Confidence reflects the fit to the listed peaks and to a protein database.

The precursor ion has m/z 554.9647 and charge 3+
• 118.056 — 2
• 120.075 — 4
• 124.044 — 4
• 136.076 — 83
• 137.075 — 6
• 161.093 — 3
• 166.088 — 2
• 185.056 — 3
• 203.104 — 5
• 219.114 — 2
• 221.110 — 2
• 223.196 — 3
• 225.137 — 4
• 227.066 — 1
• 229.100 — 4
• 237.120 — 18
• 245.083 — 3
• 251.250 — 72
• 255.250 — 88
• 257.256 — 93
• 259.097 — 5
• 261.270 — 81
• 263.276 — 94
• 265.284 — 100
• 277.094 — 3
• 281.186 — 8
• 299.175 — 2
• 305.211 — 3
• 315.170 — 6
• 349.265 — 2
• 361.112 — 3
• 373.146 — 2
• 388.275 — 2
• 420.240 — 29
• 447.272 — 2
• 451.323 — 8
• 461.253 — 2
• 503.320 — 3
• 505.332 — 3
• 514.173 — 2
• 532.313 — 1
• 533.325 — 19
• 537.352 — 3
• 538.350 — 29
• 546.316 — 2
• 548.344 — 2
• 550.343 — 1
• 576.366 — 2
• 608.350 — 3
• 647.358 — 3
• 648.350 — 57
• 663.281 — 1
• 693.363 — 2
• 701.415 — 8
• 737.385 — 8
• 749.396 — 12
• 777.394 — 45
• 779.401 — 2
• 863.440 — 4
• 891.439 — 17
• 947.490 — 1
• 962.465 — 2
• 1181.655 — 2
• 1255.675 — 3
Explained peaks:
451.323 y1
538.350 y2
701.415 y3
420.240 b1
533.325 b2
648.350 b3
777.394 b4
891.439 b5
962.465 b6
505.332 a2
749.396 a4
863.440 a5
136.076 Imm-Y
Candidate: [TMTpro]-DIDENAYSK[TMTpro]
Match confidence: very strong, 99%
Other possibilities: none
PTMs: a TMTpro tag on the N-terminus and a TMTpro tag on K9
Chemical formula: C60[13C]14H117N13[15N]4O25
Monoisotopic mass: 1661.8758 Da
Mass error: -2.1 ppm
Bond coverage: 8 of 8
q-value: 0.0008
Precursor neutral mass: 1661.872 Da

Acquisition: Organism: Cricetulus griseus. Sample conditions: run type: fraction series; strain: CHO-K1 GS; material: cells; extract: tryptic peptides, high pH reversed-phase fraction; fraction: fraction 1. Proteolysis: trypsin. For these measurements the instrument was timsTOF Pro.